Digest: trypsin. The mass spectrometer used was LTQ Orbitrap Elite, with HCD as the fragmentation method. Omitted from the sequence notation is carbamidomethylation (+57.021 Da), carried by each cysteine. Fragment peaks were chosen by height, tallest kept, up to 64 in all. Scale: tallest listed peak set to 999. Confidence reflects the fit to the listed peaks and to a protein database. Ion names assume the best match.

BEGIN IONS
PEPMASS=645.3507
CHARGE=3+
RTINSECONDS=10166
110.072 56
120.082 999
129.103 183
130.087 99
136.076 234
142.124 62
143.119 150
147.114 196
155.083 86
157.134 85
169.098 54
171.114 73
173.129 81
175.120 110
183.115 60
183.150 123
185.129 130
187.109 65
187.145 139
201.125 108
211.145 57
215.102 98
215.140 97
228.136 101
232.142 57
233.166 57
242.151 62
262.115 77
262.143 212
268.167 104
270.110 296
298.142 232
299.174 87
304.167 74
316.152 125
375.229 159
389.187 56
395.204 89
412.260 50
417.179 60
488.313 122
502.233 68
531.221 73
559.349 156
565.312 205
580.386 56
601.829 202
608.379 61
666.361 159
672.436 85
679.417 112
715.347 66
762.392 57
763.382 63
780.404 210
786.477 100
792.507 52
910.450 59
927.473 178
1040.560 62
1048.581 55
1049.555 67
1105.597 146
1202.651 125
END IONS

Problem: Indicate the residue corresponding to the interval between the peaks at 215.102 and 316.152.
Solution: They sit 101.050 apart, and that matches threonine (T) (residue mass 101.048).

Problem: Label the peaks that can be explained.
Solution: 120.082 -> imm F; 129.103 -> y(1)-18; 130.087 -> y(1)-17; 143.119 -> int(GL-28); 147.114 -> y(1); 155.083 -> int(PG); 157.134 -> int(LA-28); 171.114 -> int(GL); 173.129 -> int(TV-28); 183.115 -> int(TV-18); 183.150 -> int(LP-28); 185.129 -> int(LA); 187.109 -> a(2); 201.125 -> int(TV); 211.145 -> int(LP); 215.102 -> b(2); 228.136 -> int(NL); 262.143 -> y(2); 268.167 -> int(GLP); 270.110 -> int(PGD); 298.142 -> b(3)-18; 299.174 -> int(NLA); 304.167 -> int(VFG); 316.152 -> b(3); 375.229 -> y(3); 412.260 -> int(NLAL); 417.179 -> int(PGDF); 488.313 -> y(4); 531.221 -> int(PGDFN); 559.349 -> y(5); 601.829 -> y(11)^2+; 672.436 -> y(6); 786.477 -> y(7); 1048.581 -> y(9); 1105.597 -> y(10); 1202.651 -> y(11)

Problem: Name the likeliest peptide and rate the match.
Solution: VDTVFGLPGDFNLALLDK (99%)
Further peaks fit a co-eluting peptide: ITPLGLGGLALFNTGLYGR, charge 3, m/z 645.04; its peaks: 175.120 -> y(1); 215.140 -> b(2); 232.142 -> y(2); 395.204 -> y(3); 565.312 -> y(5); 666.361 -> y(6); 780.404 -> y(7); 927.473 -> y(8); 1040.560 -> y(9)